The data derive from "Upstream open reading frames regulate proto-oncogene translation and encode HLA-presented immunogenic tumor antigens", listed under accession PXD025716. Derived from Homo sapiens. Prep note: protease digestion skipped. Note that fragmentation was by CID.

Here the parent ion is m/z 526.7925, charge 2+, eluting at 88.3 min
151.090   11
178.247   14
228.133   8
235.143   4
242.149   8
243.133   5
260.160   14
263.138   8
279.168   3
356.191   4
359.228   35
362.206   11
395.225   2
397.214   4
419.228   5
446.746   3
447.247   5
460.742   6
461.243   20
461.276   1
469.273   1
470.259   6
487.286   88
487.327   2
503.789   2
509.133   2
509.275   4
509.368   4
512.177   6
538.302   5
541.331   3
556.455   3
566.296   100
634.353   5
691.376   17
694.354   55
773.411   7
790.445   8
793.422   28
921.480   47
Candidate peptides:
  VYVGFQVQL [secure]
Modifications: none | Elemental formula: C51H77N11O13 | Matched intensity: 83% | Bonds covered: 7 of 8 | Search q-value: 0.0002 | Protein's organism: Homo sapiens | Observed mass: 1051.570 Da | Order taken from the database: V1-Y2
Peaks accounted for: 260.160 = y2, 359.228 = y3, 487.286 = y4, 634.353 = y5, 691.376 = y6, 790.445 = y7, 263.138 = b2, 362.206 = b3, 419.228 = b4, 566.296 = b5, 694.354 = b6, 793.422 = b7, 921.480 = b8, 242.149 = y2-H2O, 243.133 = y2-NH3, 469.273 = y4-H2O, 470.259 = y4-NH3, 773.411 = y7-NH3, 235.143 = a2, 538.302 = a5, 228.133 = int. QV, 356.191 = int. QVQ